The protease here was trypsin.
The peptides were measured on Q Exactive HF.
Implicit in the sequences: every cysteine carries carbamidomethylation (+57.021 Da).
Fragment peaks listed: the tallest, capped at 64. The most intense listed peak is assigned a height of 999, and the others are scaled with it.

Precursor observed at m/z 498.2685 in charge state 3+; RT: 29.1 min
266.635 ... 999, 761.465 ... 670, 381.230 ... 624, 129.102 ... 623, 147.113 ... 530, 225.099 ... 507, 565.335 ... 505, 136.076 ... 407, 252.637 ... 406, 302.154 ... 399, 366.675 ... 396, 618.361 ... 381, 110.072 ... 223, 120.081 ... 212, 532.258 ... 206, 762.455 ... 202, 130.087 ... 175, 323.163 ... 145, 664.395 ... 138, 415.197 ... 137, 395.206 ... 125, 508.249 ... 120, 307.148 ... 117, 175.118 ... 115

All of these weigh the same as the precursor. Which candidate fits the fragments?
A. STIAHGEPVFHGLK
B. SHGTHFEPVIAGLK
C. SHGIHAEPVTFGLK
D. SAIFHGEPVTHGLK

Option: C; peptide: SHGIHAEPVTFGLK. In terms of matched b and y ions, the counts are 1 for A, 2 for B, 12 for C and 1 for D.

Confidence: secure
Ions assigned: 147.113 (y1) | 565.335 (y5) | 664.395 (y6) | 761.465 (y7) | 381.230 (y7(2+)) | 225.099 (b2) | 395.206 (b4) | 532.258 (b5) | 266.635 (b5(2+)) | 302.154 (b6(2+)) | 366.675 (b7(2+)) | 415.197 (b8(2+)) | 129.102 (y1-H2O) | 130.087 (y1-NH3) | 110.072 (immonium H) | 120.081 (immonium F)